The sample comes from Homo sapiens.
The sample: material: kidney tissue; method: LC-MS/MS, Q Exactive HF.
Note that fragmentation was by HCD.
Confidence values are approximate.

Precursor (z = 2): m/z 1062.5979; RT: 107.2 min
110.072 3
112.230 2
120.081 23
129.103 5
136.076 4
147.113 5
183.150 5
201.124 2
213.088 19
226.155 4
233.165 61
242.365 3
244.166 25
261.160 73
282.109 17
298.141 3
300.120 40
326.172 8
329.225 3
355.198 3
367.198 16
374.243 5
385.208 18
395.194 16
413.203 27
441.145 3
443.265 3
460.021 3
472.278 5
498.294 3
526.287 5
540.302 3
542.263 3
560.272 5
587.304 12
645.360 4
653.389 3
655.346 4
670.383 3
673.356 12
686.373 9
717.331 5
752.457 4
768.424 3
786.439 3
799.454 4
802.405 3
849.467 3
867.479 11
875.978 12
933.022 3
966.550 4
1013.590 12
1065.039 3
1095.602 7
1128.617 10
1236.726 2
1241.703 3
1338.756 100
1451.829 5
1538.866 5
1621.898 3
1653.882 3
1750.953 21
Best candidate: FILPDSLPLDTLLVDVEPK (confidence 99%)
Modified residues: none
Chemical formula: C100H162N20O30
Matched intensity: 79%
Bonds covered: 15 of 18
Protein match: Small nuclear ribonucleoprotein Sm D1 (SNRPD1, P62314)
Residues: 68-86
Taxon: Homo sapiens
Fragment assignments:
147.113: y1
244.166: y2
472.278: y4
587.304: y5
686.373: y6
799.454: y7
1013.590: y9
1128.617: y10
1241.703: y11
1338.756: y12
1451.829: y13
1538.866: y14
1653.882: y15
1750.953: y16
875.978: y16^2
261.160: b2
374.243: b3
673.356: b6
786.439: b7
129.103: y1-18
226.155: y2-18
355.198: y3-18
498.294: y9-18^2
655.346: b6-18
768.424: b7-18
233.165: a2
645.360: a6
201.124: SL internal
213.088: PD internal
282.109: PDS-18 internal
300.120: PDS internal
326.172: LPD internal
413.203: LPDS internal
540.302: PLDTL internal
653.389: PLDTLL internal
120.081: imm(F)